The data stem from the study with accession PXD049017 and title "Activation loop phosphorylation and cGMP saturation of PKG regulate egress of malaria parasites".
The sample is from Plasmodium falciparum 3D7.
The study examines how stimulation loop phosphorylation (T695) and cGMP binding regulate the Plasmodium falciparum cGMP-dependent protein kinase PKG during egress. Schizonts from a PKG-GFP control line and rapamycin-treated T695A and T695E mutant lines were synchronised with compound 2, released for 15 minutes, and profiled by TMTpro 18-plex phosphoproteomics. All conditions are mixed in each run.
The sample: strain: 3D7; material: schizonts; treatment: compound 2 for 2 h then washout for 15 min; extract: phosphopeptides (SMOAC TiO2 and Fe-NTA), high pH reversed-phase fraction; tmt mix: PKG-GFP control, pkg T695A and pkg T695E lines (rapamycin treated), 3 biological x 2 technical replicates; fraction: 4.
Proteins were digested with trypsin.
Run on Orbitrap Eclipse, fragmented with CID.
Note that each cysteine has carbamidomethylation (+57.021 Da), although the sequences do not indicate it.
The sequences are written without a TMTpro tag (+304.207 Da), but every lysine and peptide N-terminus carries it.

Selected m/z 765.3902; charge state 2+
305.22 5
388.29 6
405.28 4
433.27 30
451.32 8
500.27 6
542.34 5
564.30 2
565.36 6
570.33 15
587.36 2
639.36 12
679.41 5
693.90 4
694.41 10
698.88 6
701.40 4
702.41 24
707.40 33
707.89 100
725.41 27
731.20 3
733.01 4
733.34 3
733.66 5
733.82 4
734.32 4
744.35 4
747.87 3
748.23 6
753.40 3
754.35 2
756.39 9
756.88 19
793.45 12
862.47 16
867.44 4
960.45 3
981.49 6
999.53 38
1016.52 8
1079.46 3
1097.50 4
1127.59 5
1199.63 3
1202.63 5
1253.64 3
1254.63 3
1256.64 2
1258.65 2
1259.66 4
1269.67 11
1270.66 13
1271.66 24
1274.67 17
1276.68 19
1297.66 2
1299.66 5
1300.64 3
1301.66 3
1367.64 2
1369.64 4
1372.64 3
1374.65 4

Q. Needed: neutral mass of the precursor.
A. (m/z − 1.00728) × 2 = 1528.766 Da.

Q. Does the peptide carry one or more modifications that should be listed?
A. Yes, the peptide bears phosphorylation on S3.

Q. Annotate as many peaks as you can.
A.
y(1) +K 451.32
y(2) +N 565.36
y(3) +N 679.41
y(4) +N 793.45
y(5) +S[+79.9663] 960.45
y(6) +H 1097.50
b(1) +Q 433.27
b(2) +H 570.33
b(6) 1079.46
y(5)-98 862.47
y(6)-98 999.53
y(6)-98^2 500.27
b(3)-98 639.36
b(4)-98 753.40
b(5)-98 867.44
b(6)-98 981.49
a(1) 405.28
a(2) 542.34
parent-18^2 756.39
parent-17^2 756.88
intact tag 305.22

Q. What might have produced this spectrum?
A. QHS[+79.9663]NNNK
How sure: firm

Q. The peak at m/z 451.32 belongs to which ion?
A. The m/z 451.32 peak is y(1), meaning the last residue (K), charge 1+.